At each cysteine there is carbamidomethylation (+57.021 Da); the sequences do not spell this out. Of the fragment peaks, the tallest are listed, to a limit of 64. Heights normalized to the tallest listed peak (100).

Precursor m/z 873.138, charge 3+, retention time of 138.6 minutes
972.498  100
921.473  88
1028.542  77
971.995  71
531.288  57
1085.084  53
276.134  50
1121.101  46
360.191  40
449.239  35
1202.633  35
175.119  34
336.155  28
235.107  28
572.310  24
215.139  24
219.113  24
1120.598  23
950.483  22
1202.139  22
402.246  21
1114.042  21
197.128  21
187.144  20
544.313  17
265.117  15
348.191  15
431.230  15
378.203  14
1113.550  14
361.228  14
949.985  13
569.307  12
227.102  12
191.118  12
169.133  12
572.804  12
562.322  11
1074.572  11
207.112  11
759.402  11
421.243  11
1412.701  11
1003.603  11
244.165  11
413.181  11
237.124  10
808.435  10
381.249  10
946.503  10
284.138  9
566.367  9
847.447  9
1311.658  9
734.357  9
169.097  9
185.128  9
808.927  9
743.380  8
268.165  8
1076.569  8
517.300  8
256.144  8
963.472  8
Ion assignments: 175.119 y1, 185.128 internal AL, 187.144 a2, 197.128 b2-H2O, 207.112 internal YA-CO, 215.139 b2, 227.102 internal PE, 235.107 internal YA, 237.124 internal TY-CO, 265.117 internal TY, 336.155 internal TYA, 348.191 internal YAL, 360.191 b3-H2O, 378.203 b3, 402.246 y4, 421.243 a4, 431.230 b4-H2O, 449.239 b4, 531.288 y5, 544.313 b5-H2O, 562.322 b5, 572.310 y10²⁺, 759.402 y7, 808.435 y14²⁺, 921.473 y16²⁺, 971.995 y17²⁺, 972.498 y17²⁺ M+1, 1028.542 y18²⁺, 1076.569 y19-NH3²⁺, 1085.084 y19²⁺, 1120.598 y20²⁺, 1121.101 y20²⁺ M+1, 1202.139 y21²⁺, 1202.633 y21²⁺ M+1
Best hit: LTYALLTPEMLLDRVELDEGAVR (prob. 99%)
PTMs: none | Calculated mass: 2616.3833 Da | Intensity explained: 73% | From protein: PpiC domain-containing protein (SPO2145, Q5LRI3) | Location: 229-251 | Precursor neutral mass: 2616.392 Da | Stretches of unproven order: L1-T2, P8-E9, M10-D13, R14-E16, L17-D18, G20-V22

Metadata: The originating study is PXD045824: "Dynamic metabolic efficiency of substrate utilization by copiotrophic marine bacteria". Organisms in this study: Alteromonas macleodii and Ruegeria pomeroyi DSS-3. Sample conditions: strain: DSS-3; material: cells; medium: glucose + acetate. Proteins were subjected to digestion with trypsin. Acquired on Orbitrap Fusion.